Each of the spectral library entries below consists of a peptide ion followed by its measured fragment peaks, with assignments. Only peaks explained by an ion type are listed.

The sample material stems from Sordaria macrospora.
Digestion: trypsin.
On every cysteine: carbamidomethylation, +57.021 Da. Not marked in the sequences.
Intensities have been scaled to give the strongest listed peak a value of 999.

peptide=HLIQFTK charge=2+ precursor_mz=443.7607
749.457:163 [y6] 740.402:14 [b6]
731.442:12 [y6-H2O] 722.392:52 [b6-H2O]
639.360:141 [b5] 636.374:352 [y5]
618.364:13 [y5-H2O] 611.364:64 [a5]
523.286:77 [y4] 506.262:62 [y4-NH3]
505.273:44 [y4-H2O] 492.292:260 [b4]
490.263:13 [IQFT internal] 434.754:83 [p-H2O(2+)]
395.228:157 [y3] 389.218:39 [IQF internal]
377.222:16 [y3-H2O] 370.707:22 [b6(2+)]
364.234:108 [b3] 355.234:79 [LIQ internal]
346.224:119 [b3-H2O] 276.134:17 [QF internal]
251.150:535 [b2] 248.160:190 [y2]
246.650:56 [b4(2+)] 242.150:108 [IQ internal]
230.150:61 [y2-H2O] 227.175:10 [LI internal]
223.155:564 [a2] 147.113:280 [y1]
130.086:210 [y1-NH3] 129.102:285 [y1-H2O]
120.081:258 [imm F] 110.071:999 [imm H]
101.071:40 [imm Q] 86.097:115 [imm L/I]
84.081:213 [imm K-NH3] 84.045:39 [imm Q-NH3]
74.060:178 [imm T]
Chance of being right: 99%

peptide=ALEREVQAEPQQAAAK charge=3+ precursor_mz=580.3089
1026.517:284 [b9] 913.465:93 [y9]
897.479:282 [b8] 880.448:23 [b8-NH3]
869.475:116 [a8] 842.423:34 [y8]
826.444:243 [b7] 824.426:30 [y8-H2O]
777.893:43 [y14(2+)] 713.393:999 [y7]
698.381:227 [b6] 670.387:66 [a6]
616.335:33 [y6] 599.312:89 [b5]
571.322:67 [a5] 567.287:30 [PQQAAA internal]
496.250:69 [PQQAA internal] 488.281:77 [y5]
471.257:22 [y5-NH3] 470.270:37 [b4]
449.242:22 [b8(2+)] 425.213:56 [PQQA internal]
413.725:31 [b7(2+)] 360.225:17 [y4]
357.200:166 [y7(2+)] 354.178:82 [PQQ internal]
289.186:16 [y3] 226.119:75 [PQ internal]
218.148:38 [y2] 201.123:63 [y2-NH3]
201.087:29 [AE internal] 200.103:20 [QA internal]
185.128:56 [b2] 157.133:141 [a2]
147.113:66 [y1] 130.086:45 [y1-NH3]
129.102:247 [y1-H2O]
Chance of being right: 99%

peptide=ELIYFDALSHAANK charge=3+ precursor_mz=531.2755
1236.589:42 [y11] 1073.538:305 [y10]
1056.504:22 [y10-NH3] 1055.515:14 [y10-H2O]
926.470:572 [y9] 909.442:61 [y9-NH3]
908.466:19 [y9-H2O] 811.443:272 [y8]
794.416:19 [y8-NH3] 740.405:241 [y7]
723.380:17 [y7-NH3] 722.389:21 [y7-H2O]
627.321:464 [y6] 618.807:87 [y11(2+)]
610.288:62 [y6-NH3] 609.307:39 [y6-H2O]
540.291:194 [y5] 539.254:17 [IYFD internal]
537.271:126 [y10(2+)] 501.273:11 [b4-H2O]
497.201:42 [YFDA internal] 463.738:78 [y9(2+)]
447.223:14 [FDAL internal] 426.167:163 [YFD internal]
409.219:33 [ALSH internal] 406.227:27 [y8(2+)]
403.229:148 [y4] 370.704:11 [y7(2+)]
367.172:37 [SHAA internal] 356.217:30 [b3]
338.210:80 [b3-H2O] 334.140:154 [FDA internal]
332.193:71 [y3] 314.165:11 [y6(2+)]
311.138:96 [YF internal] 300.155:38 [DAL internal]
296.135:35 [SHA internal] 283.144:451 [YF-CO internal]
277.155:105 [IY internal] 263.103:165 [FD internal]
261.156:76 [y2] 249.159:303 [IY-CO internal]
243.134:298 [b2] 235.108:70 [FD-CO internal]
227.175:11 [LI internal] 225.123:129 [b2-H2O]
215.139:698 [a2] 209.104:18 [HA internal]
199.181:35 [LI-CO internal] 187.072:39 [DA internal]
159.076:36 [DA-CO internal] 147.112:80 [y1]
136.076:999 [imm Y] 130.086:60 [y1-NH3]
129.102:141 [y1-H2O] 120.081:343 [imm F]
110.070:40 [imm H]
Chance of being right: 99%

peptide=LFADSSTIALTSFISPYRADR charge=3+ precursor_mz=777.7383
2071.042:999 [y19] 1999.997:392 [y18]
1496.779:156 [y13] 1479.741:43 [y13-NH3]
1408.696:18 [y12-NH3] 1312.665:32 [y11]
1295.624:37 [y11-NH3] 1211.614:15 [y10]
1194.588:11 [y10-NH3] 1109.574:13 [y20(2+)]
991.999:11 [y18-NH3(2+)] 960.477:12 [y8-NH3]
942.994:75 [y17(2+)] 934.479:25 [y17-NH3(2+)]
899.472:41 [y16(2+)] 855.955:28 [y15(2+)]
847.403:34 [y7-NH3] 805.425:29 [y14(2+)]
760.370:29 [y6-NH3] 447.221:14 [b4]
334.139:23 [FAD internal] 332.195:24 [b3]
261.160:208 [b2] 233.164:413 [a2]
219.113:24 [FA internal] 191.117:27 [FA-CO internal]
Chance of being right: 99%

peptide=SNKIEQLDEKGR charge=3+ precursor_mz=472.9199
974.492:171 [y8] 827.430:219 [y7-H2O]
717.381:674 [y6] 700.366:126 [b6]
608.334:240 [y10(2+)] 604.305:999 [y5]
544.292:253 [y9(2+)] 489.278:540 [y4]
478.744:143 [y8-H2O(2+)] 426.232:103 [b4-NH3]
360.236:138 [y3] 313.150:146 [b3-NH3]
245.142:136 [y4(2+)] 236.137:605 [y4-H2O(2+)]
232.140:195 [y2] 202.082:157 [b2]
175.118:71 [y1] 102.055:112 [imm E]
Chance of being right: 99%

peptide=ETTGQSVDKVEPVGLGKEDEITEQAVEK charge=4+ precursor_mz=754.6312
2609.327:34 [y24-H2O] 2070.047:73 [y19]
1969.975:77 [b19] 1952.970:89 [b19-NH3]
1841.947:999 [y17] 1823.917:41 [y17-H2O]
1744.900:123 [y16] 1645.822:418 [y15]
1475.727:99 [y13] 1370.665:13 [b13]
1290.605:136 [y11] 1174.557:98 [b11]
1161.570:71 [y10] 1156.550:114 [b11-H2O]
1148.580:13 [b22-NH3(2+)] 1046.533:74 [y9]
1045.513:54 [b10] 1027.503:179 [b10-H2O]
929.140:17 [y26(3+)] 928.434:19 [b9-H2O]
917.504:51 [y8] 895.449:36 [y25(3+)]
833.760:19 [y23(3+)] 814.408:27 [y15-H2O(2+)]
804.408:291 [y7] 800.336:28 [b8-H2O]
729.347:18 [y13-H2O(2+)] 703.358:90 [y6]
685.328:35 [b7-H2O] 636.307:17 [b12(2+)]
586.244:64 [b6-H2O] 574.321:56 [y5]
557.294:38 [y5-NH3] 552.348:28 [PVGLGK internal]
499.215:105 [b5-H2O] 472.240:35 [DKVE internal]
464.719:24 [b9-H2O(2+)] 446.262:70 [y4]
388.182:36 [TTGQ internal] 375.224:51 [y3]
371.155:44 [b4-H2O] 367.234:16 [PVGL internal]
357.211:15 [y3-H2O] 314.134:37 [b3-H2O]
287.134:59 [TGQ internal] 276.155:103 [y2]
258.145:62 [y2-H2O] 254.151:44 [PVG internal]
244.129:61 [DK internal] 231.097:53 [b2]
229.118:21 [VE internal]
Chance of being right: 99%